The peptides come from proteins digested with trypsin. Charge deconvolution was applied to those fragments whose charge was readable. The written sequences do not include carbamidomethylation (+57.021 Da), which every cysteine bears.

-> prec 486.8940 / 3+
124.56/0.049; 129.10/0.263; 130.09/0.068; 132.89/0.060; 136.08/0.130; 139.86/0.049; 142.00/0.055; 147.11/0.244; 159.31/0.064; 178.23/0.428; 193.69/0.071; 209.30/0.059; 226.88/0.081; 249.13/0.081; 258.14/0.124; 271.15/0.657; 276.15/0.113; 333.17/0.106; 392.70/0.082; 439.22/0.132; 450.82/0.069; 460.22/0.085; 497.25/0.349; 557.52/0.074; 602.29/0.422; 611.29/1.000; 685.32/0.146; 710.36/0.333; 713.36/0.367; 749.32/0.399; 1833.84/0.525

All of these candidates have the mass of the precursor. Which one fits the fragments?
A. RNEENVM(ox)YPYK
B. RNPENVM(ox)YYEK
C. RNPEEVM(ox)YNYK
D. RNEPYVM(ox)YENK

Candidate B, RNPENVM(ox)YYEK. How many b and y ions match? 2 for A, 10 for B, 4 for C and 4 for D.

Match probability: 0.99
Annotation: [(147.11, "y1"), (276.15, "y2"), (439.22, "y3"), (602.29, "y4"), (749.32, "y5"), (271.15, "b2"), (497.25, "b4"), (249.13, "b4^2"), (611.29, "b5"), (710.36, "b6"), (129.10, "y1-18"), (130.09, "y1-17"), (258.14, "y2-18"), (685.32, "y5-64"), (136.08, "imm Y")]